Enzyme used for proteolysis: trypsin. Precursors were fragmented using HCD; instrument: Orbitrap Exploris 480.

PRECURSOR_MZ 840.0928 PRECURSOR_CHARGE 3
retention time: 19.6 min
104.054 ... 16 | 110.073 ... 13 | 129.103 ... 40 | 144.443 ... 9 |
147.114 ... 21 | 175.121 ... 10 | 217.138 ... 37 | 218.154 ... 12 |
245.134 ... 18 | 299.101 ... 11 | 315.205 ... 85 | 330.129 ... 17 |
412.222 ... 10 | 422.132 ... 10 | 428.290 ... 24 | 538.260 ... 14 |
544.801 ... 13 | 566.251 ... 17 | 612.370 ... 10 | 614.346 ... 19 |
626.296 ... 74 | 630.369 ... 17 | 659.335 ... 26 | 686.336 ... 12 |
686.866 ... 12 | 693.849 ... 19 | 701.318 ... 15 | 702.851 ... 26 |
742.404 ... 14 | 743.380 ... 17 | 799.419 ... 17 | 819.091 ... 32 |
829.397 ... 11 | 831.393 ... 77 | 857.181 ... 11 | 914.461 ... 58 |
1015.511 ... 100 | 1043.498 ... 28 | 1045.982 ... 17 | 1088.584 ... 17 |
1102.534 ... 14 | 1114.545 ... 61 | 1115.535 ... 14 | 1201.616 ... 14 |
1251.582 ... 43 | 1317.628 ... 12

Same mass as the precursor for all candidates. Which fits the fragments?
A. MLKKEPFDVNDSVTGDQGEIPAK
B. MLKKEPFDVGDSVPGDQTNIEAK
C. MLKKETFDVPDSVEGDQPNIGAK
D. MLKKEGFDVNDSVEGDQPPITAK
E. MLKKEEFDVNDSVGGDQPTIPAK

Candidate A.

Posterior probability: 99%
Fragment ions:
* 104.05 = immonium M
* 129.10 = y1-H2O
* 147.11 = y1
* 217.14 = a2
* 218.15 = y2
* 245.13 = b2
* 315.21 = y3
* 428.29 = y4
* 544.80 = b9++
* 614.35 = y6
* 630.37 = b5
* 659.34 = b11++
* 693.85 = b12-H2O++
* 702.85 = b12++
* 742.40 = y7
* 743.38 = b13-H2O++
* 914.46 = y9
* 1015.51 = y10
* 1045.98 = b19++
* 1088.58 = b9
* 1102.53 = b20++
* 1201.62 = y12